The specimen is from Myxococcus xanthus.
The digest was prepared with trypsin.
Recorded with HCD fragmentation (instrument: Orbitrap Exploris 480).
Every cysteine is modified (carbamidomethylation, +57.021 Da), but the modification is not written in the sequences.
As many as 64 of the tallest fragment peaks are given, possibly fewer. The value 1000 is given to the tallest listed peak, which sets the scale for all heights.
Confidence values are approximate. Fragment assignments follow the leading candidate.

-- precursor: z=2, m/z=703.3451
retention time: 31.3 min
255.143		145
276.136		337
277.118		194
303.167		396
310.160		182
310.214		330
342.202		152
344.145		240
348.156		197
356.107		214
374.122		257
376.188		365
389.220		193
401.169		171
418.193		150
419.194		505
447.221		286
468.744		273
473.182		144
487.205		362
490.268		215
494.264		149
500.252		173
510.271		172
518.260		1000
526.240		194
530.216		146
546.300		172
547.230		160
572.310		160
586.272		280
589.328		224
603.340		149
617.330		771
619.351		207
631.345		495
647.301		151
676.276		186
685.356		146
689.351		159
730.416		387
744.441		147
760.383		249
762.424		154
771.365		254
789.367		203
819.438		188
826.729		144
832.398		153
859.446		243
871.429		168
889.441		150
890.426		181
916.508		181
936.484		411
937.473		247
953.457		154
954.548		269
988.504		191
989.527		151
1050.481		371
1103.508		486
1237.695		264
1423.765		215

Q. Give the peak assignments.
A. 303.167 [y3 +VGQ], 418.193 [y4 +D], 547.230 [y5 +E], 676.276 [y6 +E], 789.367 [y7 +L], 389.220 [b4], 518.260 [b5 +E], 617.330 [b6 +V], 730.416 [b7 +L], 859.446 [b8 +E], 988.504 [b9 +E], 1103.508 [b10 +D], 401.169 [y4-NH3], 530.216 [y5-NH3], 771.365 [y7-H2O], 500.252 [b5-H2O], 490.268 [a5], 342.202 [EVL internal], 344.145 [EDV internal], 348.156 [AFE internal], 356.107 [EED-H2O internal], 374.122 [EED internal], 376.188 [FEV internal], 419.194 [AAFE internal], 447.221 [AFEV internal], 487.205 [LEED internal]

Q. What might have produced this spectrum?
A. VAAFEVLEEDVGQ, probability 99%

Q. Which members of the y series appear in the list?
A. y3, y4, y5, y6 and y7.

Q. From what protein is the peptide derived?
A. Cyclase (BHS09_32965, A0AAE6G5Q5), residues 542 to 554 (other genes whose proteins hold it: 1).